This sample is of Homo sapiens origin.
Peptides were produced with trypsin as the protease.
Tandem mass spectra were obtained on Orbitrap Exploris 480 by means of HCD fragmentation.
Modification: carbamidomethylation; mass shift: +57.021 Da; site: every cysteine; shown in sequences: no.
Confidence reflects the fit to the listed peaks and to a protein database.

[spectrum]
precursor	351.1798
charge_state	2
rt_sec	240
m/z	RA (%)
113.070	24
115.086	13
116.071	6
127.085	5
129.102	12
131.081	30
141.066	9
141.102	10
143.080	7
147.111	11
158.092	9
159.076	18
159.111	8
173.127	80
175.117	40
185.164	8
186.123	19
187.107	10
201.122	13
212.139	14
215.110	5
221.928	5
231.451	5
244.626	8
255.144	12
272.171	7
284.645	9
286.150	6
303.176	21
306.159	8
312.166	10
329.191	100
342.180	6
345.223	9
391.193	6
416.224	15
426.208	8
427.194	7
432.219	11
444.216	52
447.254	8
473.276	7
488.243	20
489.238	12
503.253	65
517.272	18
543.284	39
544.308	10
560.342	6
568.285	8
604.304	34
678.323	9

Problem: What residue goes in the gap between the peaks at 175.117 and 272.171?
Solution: That is a gap of 97.054, so it matches proline (P) (residue mass 97.053).

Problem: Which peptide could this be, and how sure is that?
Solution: GTVDGPR (high, 98%)

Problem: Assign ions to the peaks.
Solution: 175.117 -> y(1)+, 272.171 -> y(2)+, 329.191 -> y(3)+, 444.216 -> y(4)+, 543.284 -> y(5)+, 159.076 -> b(2)+, 158.092 -> y(1)-NH3+, 255.144 -> y(2)-NH3+, 312.166 -> y(3)-NH3+, 426.208 -> y(4)-H2O+, 427.194 -> y(4)-NH3+, 141.066 -> b(2)-H2O+, 131.081 -> a(2)+